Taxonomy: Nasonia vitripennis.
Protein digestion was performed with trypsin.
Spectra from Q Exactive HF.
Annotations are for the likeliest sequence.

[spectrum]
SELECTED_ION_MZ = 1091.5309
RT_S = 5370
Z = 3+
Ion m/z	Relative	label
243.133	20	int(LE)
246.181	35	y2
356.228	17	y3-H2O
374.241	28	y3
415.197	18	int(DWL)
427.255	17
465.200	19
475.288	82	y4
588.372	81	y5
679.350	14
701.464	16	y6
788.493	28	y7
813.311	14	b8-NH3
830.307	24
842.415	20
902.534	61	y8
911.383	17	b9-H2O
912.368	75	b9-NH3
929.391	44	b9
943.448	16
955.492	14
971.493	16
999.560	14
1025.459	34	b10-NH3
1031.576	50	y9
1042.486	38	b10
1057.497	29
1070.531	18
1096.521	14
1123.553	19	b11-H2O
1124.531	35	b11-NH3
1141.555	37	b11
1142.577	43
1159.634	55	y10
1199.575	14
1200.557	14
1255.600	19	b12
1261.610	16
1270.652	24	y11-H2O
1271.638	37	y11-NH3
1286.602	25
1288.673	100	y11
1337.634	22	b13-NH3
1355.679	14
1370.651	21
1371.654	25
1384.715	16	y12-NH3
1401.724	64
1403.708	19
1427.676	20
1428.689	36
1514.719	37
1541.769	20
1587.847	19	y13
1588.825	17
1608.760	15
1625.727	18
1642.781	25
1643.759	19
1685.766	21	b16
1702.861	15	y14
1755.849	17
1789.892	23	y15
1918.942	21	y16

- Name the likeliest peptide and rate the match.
  QNESADANVLVNVESDWLEQENSILTQVK
ID confidence: 0.99

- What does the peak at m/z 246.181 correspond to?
  That peak, m/z 246.181, is y2: the last 2 residues (VK), charge 1+.

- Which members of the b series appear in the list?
  b9, b10, b11, b12 and b16.

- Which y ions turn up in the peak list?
  y2, y3, y4, y5, y6, y7, y8, y9, y10, y11, y13, y14, y15 and y16.

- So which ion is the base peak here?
  The peak at m/z 1288.673 belongs to y11, i.e. the last 11 residues (EQENSILTQVK), charge 1+.